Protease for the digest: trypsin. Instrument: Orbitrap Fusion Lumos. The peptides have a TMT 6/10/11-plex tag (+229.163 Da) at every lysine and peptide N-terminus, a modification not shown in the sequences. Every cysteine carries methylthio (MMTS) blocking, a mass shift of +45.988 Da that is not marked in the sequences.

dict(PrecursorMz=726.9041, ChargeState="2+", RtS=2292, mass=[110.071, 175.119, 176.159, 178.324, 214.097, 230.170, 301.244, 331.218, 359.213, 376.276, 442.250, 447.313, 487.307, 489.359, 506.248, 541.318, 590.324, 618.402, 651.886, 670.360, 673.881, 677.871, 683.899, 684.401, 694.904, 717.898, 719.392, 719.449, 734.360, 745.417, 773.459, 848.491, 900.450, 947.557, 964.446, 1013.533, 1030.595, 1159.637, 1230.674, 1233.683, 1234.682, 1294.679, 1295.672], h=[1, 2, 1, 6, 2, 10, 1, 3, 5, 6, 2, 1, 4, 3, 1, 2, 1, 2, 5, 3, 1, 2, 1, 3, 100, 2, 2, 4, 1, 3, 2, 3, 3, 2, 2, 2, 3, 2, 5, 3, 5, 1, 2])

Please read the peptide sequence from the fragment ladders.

Taking the precursor at m/z 726.9041 with its charge of 2+, we get a neutral mass of 1451.794 Da.

y ions in order from the C-terminus, measured from water plus a proton (19.018):
y1 376.276: +357.258 = K(+229.16)
y2 489.359: +113.083 = L/I
y3 618.402: +129.043 = E
y4 719.449: +101.047 = T
y5 848.491: +129.042 = E
y6 947.557: +99.066 = V
The gap from the last y ion to the whole peptide (MH+) is 505.24, which corresponds to a gap that could be E + M(+15.99), after taking off the terminal +229.16

The b ions, taken from the N-terminus, build up from a proton (1.007):
b1 359.213: +358.206 = perhaps E, after taking off the terminal +229.16
b2 506.248: +147.035 = M(+15.99)
b4 734.360: +228.112 = a gap that could be D + L/I, or E + V, or M + P
b6 964.446: +230.086 = a gap that could be E + T
Step from the final b ion to the whole peptide (MH+ - H2O): 470.34 = a gap that could be K(+229.16) + L/I

Putting the steps together: <358.206>M[+15.9949]VETELK. This is not a full sequence. Read L as L or I.

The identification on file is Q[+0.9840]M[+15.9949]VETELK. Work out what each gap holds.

358.206 = [+229.1629]-Q[+0.9840] (calculated 358.206)
Its calculated mass is 1451.795 Da, and the precursor gives 1451.794.

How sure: 0.99
Interpreted peaks:
230.170 → intact tag
331.218 → a1
359.213 → b1
376.276 → y1
442.250 → b2-CH4SO
489.359 → y2
506.248 → b2
541.318 → b3-CH4SO
618.402 → y3
670.360 → b4-CH4SO
694.904 → prec-CH4SO++
717.898 → prec-H2O++
719.449 → y4
734.360 → b4
848.491 → y5
900.450 → b6-CH4SO
947.557 → y6
964.446 → b6
1013.533 → b7-CH4SO
1030.595 → y7-CH4SO